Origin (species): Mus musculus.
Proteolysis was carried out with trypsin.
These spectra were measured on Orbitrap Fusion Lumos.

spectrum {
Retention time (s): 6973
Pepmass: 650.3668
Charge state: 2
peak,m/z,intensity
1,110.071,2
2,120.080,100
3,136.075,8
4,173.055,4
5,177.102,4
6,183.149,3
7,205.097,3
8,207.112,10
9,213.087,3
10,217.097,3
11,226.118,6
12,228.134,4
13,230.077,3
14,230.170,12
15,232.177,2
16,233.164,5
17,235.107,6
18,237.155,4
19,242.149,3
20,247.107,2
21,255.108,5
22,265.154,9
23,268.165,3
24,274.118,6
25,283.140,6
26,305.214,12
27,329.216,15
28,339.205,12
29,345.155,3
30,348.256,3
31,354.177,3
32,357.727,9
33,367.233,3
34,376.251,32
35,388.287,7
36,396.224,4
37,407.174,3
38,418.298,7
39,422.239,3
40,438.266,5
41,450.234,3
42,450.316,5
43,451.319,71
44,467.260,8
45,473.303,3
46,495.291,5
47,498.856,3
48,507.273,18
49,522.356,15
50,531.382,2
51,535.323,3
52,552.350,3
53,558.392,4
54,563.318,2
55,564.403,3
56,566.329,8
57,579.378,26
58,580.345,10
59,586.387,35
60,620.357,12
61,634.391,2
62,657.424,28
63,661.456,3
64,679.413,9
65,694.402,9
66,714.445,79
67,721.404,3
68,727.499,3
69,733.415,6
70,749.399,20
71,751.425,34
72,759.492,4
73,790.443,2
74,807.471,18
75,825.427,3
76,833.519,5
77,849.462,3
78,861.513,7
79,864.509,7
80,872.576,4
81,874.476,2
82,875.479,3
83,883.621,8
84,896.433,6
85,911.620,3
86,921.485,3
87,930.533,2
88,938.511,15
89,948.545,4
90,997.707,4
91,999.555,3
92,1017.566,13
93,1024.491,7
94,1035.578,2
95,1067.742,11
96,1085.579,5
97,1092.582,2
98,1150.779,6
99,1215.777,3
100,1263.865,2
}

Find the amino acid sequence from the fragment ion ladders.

The precursor, m/z 650.3668 with charge state 2+, has neutral mass 1298.719 Da.

The b series goes from the N-terminus, and its starting value is a proton (1.007):
b1 376.251: +375.244 = A with the terminal +304.21
b2 473.303: +97.052 = P
b3 586.387: +113.084 = L/I
b4 657.424: +71.037 = A
b5 714.445: +57.021 = G
b6 861.513: +147.068 = F
b7 948.545: +87.032 = S
b8 1035.578: +87.033 = S
How far from the last b ion to MH+ minus water? 246.14 = perhaps F + V (order unknown)

So far the sequence reads [+304.2071]-APLAGFSS<246.14>, with masses in place of the unread parts. Read L as L or I.

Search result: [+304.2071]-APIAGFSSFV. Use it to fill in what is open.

246.14: FV, 246.137 by calculation
Total: 1298.720 Da calculated, 1298.719 Da from the precursor.

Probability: 0.99
What each peak is: 120.080 [Imm-F], 242.149 [int. IAG], 265.154 [y2], 305.214 [whole tag], 348.256 [a1], 376.251 [b1], 473.303 [b2], 558.392 [a3], 586.387 [b3], 657.424 [b4], 714.445 [b5], 833.519 [a6], 861.513 [b6], 930.533 [b7-H2O], 948.545 [b7], 1017.566 [b8-H2O], 1035.578 [b8]